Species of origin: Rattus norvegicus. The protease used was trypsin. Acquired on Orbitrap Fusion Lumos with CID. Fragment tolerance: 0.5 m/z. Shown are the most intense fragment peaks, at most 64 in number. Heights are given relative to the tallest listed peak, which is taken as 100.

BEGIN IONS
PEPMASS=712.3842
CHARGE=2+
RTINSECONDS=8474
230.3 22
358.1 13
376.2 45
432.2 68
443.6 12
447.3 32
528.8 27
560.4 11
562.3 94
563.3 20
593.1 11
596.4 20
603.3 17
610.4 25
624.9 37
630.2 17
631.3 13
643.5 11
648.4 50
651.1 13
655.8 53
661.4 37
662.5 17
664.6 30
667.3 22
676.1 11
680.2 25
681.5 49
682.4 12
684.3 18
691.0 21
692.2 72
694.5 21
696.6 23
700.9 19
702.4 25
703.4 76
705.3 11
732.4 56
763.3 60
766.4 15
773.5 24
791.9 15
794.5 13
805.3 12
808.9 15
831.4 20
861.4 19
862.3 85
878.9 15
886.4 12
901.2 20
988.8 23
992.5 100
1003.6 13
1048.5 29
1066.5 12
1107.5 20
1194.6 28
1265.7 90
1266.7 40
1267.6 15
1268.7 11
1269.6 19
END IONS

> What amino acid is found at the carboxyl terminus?
Lysine, K.

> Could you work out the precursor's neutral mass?
1422.754 Da, i.e. (m/z − 1.00728) × 2.

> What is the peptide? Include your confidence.
1. (tmt)-SDMEAVWK(tmt): 99%

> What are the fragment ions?
ion	m/z
y(1)	376.2
b(2)	432.2
y(2)	562.3
b(3)	563.3
y(3)	661.4
y(3) 13C	662.5
b(4)	692.2
parent-H2O++	703.4
y(4)	732.4
b(5)	763.3
y(5)	861.4
b(6)	862.3
y(6)	992.5
b(7)	1048.5
y(7)	1107.5

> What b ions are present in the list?
b2, b3, b4, b5, b6 and b7.